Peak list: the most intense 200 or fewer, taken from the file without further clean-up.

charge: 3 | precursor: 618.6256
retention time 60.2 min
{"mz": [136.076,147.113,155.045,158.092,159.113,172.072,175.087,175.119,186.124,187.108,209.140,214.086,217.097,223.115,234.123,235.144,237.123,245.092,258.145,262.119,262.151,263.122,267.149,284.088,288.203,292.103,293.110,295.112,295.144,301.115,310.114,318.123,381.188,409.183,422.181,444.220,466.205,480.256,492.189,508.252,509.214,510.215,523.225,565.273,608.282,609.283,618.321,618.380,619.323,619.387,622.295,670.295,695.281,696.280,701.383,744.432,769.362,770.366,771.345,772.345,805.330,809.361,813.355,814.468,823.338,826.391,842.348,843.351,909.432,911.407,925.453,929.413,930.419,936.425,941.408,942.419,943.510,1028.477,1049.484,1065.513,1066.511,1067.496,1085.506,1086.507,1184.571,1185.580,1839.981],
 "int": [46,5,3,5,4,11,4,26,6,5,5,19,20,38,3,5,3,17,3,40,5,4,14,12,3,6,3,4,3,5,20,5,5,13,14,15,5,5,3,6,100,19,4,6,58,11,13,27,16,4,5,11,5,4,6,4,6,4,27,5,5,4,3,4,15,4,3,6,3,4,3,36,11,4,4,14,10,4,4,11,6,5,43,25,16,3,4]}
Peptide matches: {"FNVGDHVGVGTYVSSC[Carbamidomethyl]R": "confident, 99%"}
Modifications: carbamidomethylation on C16; Calculated mass: 1852.8526 Da; Error: +1.3 ppm; Backbone bonds with an ion: 10 of 16; Observed mass: 1852.855 Da; Termini: one end was not made by the enzyme; Order taken from the database: F1-N2, V3-H6, G10-T11, S15-C16
Assigned peaks: 175.119 y(1), 422.181 y(3), 509.214 y(4), 608.282 y(5), 771.345 y(6), 929.413 y(8), 1028.477 y(9), 1085.506 y(10), 1184.571 y(11), 262.119 b(2), 670.295 b(6), 769.362 b(7), 826.391 b(8), 925.453 b(9), 158.092 y(1)-17, 318.123 y(2)-17, 492.189 y(4)-17, 911.407 y(8)-18, 1067.496 y(10)-18, 245.092 b(2)-17, 809.361 b(8)-17, 1065.513 b(11)-18, 234.123 a(2), 159.113 internal VS-28, 187.108 internal VS, 258.145 internal VGT, 310.114 internal GDH, 409.183 internal VGDH, 136.076 Imm-Y, 263.122 b(2) isotope, 510.215 y(4) isotope, 609.283 y(5) isotope, 770.366 b(7) isotope, 772.345 y(6) isotope, 930.419 y(8) isotope, 1066.511 b(11)-18 isotope, 1086.507 y(10) isotope, 1185.580 y(11) isotope

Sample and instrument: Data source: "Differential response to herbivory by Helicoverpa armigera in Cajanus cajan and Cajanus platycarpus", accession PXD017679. Organism: Cajanus cajan. Experimental condition: material: leaf. The protein sample was treated with trypsin for digestion. The experiment used Q Exactive HF as its mass spectrometer.